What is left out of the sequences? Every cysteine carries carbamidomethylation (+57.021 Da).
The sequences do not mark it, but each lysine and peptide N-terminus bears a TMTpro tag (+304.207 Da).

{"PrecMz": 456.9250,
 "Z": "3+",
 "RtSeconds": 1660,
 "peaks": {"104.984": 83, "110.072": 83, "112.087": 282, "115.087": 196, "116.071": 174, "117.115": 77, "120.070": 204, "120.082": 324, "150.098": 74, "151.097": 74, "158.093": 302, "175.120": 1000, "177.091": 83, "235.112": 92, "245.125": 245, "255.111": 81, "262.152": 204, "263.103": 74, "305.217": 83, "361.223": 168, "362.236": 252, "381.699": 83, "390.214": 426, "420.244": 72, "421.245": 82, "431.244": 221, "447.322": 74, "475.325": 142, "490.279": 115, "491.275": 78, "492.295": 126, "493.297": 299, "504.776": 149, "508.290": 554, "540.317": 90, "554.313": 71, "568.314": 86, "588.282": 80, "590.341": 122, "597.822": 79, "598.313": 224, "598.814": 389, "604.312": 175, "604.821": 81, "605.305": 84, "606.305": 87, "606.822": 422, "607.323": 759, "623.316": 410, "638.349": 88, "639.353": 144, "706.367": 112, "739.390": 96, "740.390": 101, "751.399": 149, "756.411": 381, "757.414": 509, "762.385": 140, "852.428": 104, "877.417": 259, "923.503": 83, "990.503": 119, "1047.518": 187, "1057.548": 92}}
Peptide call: GLDRDFVSR (high, 99%)
PTMs: only the fixed ones
Calculated mass: 1367.7482 Da
Bond coverage: 8 of 8
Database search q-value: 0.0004
Protein's organism: Mus musculus
Measured neutral mass: 1367.753 Da
Order not fixed by the main ion series: none
Interpreted peaks: 175.120 is y1; 262.152 is y2; 361.223 is y3; 508.290 is y4; 623.316 is y5; 390.214 is y6++; 362.236 is b1; 475.325 is b2; 590.341 is b3; 431.244 is b5++; 504.776 is b6++; 554.313 is b7++; 597.822 is b8++; 158.093 is y1-NH3; 245.125 is y2-NH3; 490.279 is y4-H2O; 605.305 is y5-H2O; 762.385 is y6-NH3; 381.699 is y6-NH3++; 877.417 is y7-NH3; 990.503 is y8-NH3; 447.322 is a2; 263.103 is int. DF; 112.087 is immonium R-NH3; 120.082 is immonium F; 305.217 is tag ion

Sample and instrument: The material is from Mus musculus. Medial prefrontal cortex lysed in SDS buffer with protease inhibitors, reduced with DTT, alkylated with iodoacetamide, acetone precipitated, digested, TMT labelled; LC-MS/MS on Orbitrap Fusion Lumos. Recorded for this sample: material: medial prefrontal cortex. Digestion was done with trypsin. Acquired on Orbitrap Fusion Lumos.